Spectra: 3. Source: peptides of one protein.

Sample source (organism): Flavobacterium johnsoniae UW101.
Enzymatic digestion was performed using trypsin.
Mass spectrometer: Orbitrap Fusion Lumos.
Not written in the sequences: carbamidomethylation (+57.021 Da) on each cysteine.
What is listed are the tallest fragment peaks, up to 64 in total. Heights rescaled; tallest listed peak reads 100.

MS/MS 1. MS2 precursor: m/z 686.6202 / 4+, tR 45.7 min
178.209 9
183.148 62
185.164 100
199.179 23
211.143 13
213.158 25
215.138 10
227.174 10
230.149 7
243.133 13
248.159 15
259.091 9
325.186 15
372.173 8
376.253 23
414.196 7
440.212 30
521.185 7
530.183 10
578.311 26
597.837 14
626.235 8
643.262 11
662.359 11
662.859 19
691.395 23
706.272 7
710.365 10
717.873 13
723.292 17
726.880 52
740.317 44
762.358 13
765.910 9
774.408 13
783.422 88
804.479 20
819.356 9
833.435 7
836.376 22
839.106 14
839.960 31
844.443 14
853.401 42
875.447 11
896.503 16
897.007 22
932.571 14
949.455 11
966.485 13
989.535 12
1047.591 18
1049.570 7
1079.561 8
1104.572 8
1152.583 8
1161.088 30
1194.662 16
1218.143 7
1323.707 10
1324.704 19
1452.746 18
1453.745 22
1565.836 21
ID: VIPINDNGELIIEEFDKLLSDKTK
Certainty: high
Other possibilities: none
Fragment assignments: a_2 = 185.164, y_13²⁺ = 783.422, int. IP-CO = 183.148, y_12²⁺ = 726.880, y_14²⁺ = 839.960, int. PIND = 440.212, y_20²⁺ = 1161.088, y_5 = 578.311, b_2 = 213.158, y_6 = 691.395, int. LI-CO = 199.179, y_3 = 376.253, y_12 iso1 = 1453.745, y_15²⁺ iso1 = 897.007, y_13 = 1565.836, y_7 = 804.479, y_12 = 1452.746, y_9 = 1047.591, y_15²⁺ = 896.503, y_10 = 1194.662, int. PIN = 325.186, y_2 = 248.159, y_8 = 932.571, y_10²⁺ = 597.837, y_22³⁺ = 844.443, int. IP = 211.143, y_12-H2O²⁺ = 717.873, int. EL = 243.133, y_17²⁺ = 989.535, y_11²⁺ = 662.359, int. LI = 227.174, y_11 = 1323.707, int. EL-CO = 215.138, int. EE = 259.091, int. IEE = 372.173, y_20-NH3²⁺ = 1152.583, int. EEFD = 521.185, y_2-H2O = 230.149, int. NGEL = 414.196

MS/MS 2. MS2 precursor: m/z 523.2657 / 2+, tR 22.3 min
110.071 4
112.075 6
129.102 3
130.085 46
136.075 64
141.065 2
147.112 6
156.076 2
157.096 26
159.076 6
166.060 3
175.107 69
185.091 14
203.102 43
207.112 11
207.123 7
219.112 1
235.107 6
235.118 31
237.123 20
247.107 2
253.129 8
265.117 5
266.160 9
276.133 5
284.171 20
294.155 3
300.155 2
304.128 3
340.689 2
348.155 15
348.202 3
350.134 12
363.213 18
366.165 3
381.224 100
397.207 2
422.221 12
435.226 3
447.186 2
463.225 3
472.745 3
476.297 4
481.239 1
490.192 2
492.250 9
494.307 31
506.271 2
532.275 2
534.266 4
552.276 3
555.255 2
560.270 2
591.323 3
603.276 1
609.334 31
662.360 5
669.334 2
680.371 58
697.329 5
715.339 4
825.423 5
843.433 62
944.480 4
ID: TTYADLPHK
Certainty: high
Other possibilities: none
Fragment assignments: y_3 = 381.224, a_2 = 175.107, Imm-Y = 136.075, y_7 = 843.433, y_6 = 680.371, y_1-NH3 = 130.085, b_2 = 203.102, y_5 = 609.334, int. PH = 235.118, y_4 = 494.307, int. TY-CO = 237.123, y_2 = 284.171, y_3-H2O = 363.213, b_3-H2O = 348.155, b_2-H2O = 185.091, y_7²⁺ = 422.221, int. YAD = 350.134, int. YA-CO = 207.112, y_2-H2O = 266.160, int. PH-CO = 207.123, y_1 = 147.112, int. YA = 235.107, int. TY = 265.117, y_7-H2O = 825.423, y_6-H2O = 662.360, y_8 = 944.480, Imm-H = 110.071, y_4-H2O = 476.297, y_5-H2O = 591.323, y_8²⁺ = 472.745, y_1-H2O = 129.102, int. LPH = 348.202, b_3 = 366.165, int. TY-H2O = 247.107, y_6²⁺ = 340.689, int. ADL = 300.155, int. ADLP = 397.207

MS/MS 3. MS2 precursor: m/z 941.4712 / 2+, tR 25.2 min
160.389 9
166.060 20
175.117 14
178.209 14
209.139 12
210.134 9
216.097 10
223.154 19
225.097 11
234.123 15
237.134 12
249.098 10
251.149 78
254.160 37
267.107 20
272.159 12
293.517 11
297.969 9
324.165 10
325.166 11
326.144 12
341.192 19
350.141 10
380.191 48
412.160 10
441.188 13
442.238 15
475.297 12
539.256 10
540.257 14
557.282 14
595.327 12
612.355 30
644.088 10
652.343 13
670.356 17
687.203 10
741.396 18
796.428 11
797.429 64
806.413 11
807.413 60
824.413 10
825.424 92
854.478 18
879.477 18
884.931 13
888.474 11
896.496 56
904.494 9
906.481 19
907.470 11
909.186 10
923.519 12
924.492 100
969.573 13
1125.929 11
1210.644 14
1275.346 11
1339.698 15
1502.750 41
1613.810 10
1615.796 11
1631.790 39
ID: IHEYENELLEHATKR
Certainty: high
Other possibilities: none
Fragment assignments: b_2 = 251.149, b_3 = 380.191, y_12 = 1502.750, y_13 = 1631.790, y_5 = 612.355, a_2 = 223.154, y_6 = 741.396, y_7 = 854.478, y_11²⁺ = 670.356, y_11 = 1339.698, y_1 = 175.117, y_10 = 1210.644, y_14²⁺ = 884.931, y_4 = 475.297, y_5-NH3 = 595.327

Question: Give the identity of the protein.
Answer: Cysteine desulfurase (Fjoh_1178, A5FKQ2).

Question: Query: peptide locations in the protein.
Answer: VIPINDNGELIIEEFDKLLSDKTK (141-164), TTYADLPHK (262-270), IHEYENELLEHATKR (299-313).

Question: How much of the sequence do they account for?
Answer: 48 of 404 residues covered (12%).